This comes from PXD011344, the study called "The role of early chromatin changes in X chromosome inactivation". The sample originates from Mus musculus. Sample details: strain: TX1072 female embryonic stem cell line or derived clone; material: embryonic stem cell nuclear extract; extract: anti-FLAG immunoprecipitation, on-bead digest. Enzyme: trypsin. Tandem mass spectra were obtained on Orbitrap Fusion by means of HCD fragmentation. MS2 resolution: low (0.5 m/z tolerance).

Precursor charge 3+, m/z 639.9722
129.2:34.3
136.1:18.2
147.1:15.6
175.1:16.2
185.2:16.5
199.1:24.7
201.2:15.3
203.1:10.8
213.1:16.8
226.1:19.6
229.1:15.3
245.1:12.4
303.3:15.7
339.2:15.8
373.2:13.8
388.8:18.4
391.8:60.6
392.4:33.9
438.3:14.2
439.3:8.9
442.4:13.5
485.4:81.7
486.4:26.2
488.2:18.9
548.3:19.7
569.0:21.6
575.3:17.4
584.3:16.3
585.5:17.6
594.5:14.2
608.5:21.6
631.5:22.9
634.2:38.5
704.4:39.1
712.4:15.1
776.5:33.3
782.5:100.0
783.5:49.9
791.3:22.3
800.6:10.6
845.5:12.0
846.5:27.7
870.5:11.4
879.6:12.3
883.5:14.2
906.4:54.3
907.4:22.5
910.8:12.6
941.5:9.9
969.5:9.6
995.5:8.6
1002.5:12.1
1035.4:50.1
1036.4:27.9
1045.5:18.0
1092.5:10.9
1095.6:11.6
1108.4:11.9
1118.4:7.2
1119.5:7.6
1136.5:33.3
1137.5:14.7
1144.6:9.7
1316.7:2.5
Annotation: 147.1 (y1), 485.4 (y4), 584.3 (y5), 782.5 (y7), 391.8 (y7++), 883.5 (y8), 442.4 (y8++), 488.2 (b4), 575.3 (b5), 704.4 (b6), 791.3 (b7), 906.4 (b8), 1035.4 (b9), 1136.5 (b10), 569.0 (b10++), 1118.4 (b10-H2O), 1119.5 (b10-NH3), 1316.7 (b12-H2O), 129.2 (a1 or y1-H2O), 634.2 (precursor-H2O+++), 486.4 (y4 isotope), 783.5 (y7 isotope), 907.4 (b8 isotope), 1036.4 (b9 isotope), 1137.5 (b10 isotope)
Top candidate: RDSESESDETPTVPQLK (confidence 99%)
Chemical formula: C78H128N22O34 | Theoretical neutral mass: 1916.8963 Da | Bonds covered: 10 of 16 | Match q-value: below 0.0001 | Protein's organism: Mus musculus | Residues whose order the peaks leave open: R1-E4, P11-T12, P14-L16